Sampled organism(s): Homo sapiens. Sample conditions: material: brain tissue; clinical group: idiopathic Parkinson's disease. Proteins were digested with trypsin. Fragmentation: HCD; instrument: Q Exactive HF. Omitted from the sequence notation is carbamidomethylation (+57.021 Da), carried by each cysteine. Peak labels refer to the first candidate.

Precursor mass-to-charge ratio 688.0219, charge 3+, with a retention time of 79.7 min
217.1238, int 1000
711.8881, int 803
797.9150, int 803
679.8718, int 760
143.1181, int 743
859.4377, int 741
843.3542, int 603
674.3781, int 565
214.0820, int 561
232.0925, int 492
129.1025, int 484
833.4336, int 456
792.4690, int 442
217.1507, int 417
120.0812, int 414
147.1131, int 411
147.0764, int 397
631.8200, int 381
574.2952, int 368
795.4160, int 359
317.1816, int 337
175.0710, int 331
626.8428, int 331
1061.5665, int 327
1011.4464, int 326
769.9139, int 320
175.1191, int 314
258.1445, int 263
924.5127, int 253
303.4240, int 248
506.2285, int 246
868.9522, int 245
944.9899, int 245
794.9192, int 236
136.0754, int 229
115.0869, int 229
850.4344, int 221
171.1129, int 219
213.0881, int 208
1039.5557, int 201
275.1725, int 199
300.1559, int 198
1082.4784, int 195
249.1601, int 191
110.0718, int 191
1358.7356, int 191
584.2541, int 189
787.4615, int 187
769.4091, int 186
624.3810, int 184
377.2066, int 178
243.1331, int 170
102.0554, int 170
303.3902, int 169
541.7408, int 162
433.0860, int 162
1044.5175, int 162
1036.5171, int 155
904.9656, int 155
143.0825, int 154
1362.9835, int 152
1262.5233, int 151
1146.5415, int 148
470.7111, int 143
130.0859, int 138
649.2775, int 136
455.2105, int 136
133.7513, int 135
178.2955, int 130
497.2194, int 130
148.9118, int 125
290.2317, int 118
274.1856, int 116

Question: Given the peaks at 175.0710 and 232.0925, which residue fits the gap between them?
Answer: The gap is 57.0215, which matches glycine (G), residue mass 57.0215.

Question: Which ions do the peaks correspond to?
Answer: 147.1131 [y1+], 377.2066 [y3+], 674.3781 [y6+], 787.4615 [y7+], 924.5127 [y8+], 1061.5665 [y9+], 1358.7356 [y12+], 679.8718 [y12++], 794.9192 [y14++], 859.4377 [y15++], 175.0710 [b2+], 232.0925 [b3+], 129.1025 [y1-H2O+], 130.0859 [y1-NH3+], 258.1445 [y2-H2O+], 850.4344 [y15-H2O++], 214.0820 [b3-H2O+], 147.0764 [a2+], 300.1559 [internal-GIE], 102.0554 [imm(E)], 110.0718 [imm(H)], 795.4160 [y14++ 13C]

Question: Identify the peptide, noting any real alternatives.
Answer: SSGIETEPTVHHLPLSTEK
Chance of being right: 0.99

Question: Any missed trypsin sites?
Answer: There are none.

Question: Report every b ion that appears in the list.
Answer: b2 and b3.

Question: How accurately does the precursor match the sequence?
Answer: Error in ppm: +2.9 (calculated m/z 688.0199).

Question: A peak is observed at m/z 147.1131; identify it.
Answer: The m/z 147.1131 peak is y1+, meaning the last residue (K), charge 1+.